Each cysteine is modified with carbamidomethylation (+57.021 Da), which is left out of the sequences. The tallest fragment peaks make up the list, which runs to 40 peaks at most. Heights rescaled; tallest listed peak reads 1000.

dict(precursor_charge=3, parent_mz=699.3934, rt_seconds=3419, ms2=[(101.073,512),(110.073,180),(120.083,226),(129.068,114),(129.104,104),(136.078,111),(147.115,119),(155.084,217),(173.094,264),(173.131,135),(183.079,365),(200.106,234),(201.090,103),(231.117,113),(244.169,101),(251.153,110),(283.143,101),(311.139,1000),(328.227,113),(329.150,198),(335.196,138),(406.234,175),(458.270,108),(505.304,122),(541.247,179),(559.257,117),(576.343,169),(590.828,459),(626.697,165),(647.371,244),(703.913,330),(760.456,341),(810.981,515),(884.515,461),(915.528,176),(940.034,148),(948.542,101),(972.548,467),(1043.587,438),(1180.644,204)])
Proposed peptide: EAQFTLLLHAGPEIAVASTK (confidence 0.99)
Mods: none
Molecular formula: C95H154N24O29
Monoisotopic mass: 2095.1314 Da
Precursor error: +12.9 ppm
Bond coverage: 15 of 19
Residues whose order the peaks leave open: E1-A2, P12-I14, S18-T19
Assigned peaks: 147.115 y1; 335.196 y3; 406.234 y4; 505.304 y5; 576.343 y6; 915.528 y9; 458.270 y9^2; 972.548 y10; 1043.587 y11; 1180.644 y12; 590.828 y12^2; 647.371 y13^2; 703.913 y14^2; 760.456 y15^2; 810.981 y16^2; 884.515 y17^2; 948.542 y18^2; 201.090 b2; 329.150 b3; 129.104 y1-H2O; 940.034 y18-NH3^2; 183.079 b2-H2O; 311.139 b3-H2O; 559.257 b5-H2O; 173.094 a2; 129.068 internal AG; 155.084 internal GP; 200.106 internal AQ; 251.153 internal LH; 328.227 internal TLL; 101.073 immonium Q; 110.073 immonium H; 120.083 immonium F

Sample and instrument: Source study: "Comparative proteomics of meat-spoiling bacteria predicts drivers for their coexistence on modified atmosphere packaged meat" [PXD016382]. The sample: material: bacterial cells; medium: meat simulation medium; time: exponential growth phase. Proteins were subjected to digestion with trypsin. Spectra were acquired by HCD fragmentation; the instrument was Q Exactive HF-X.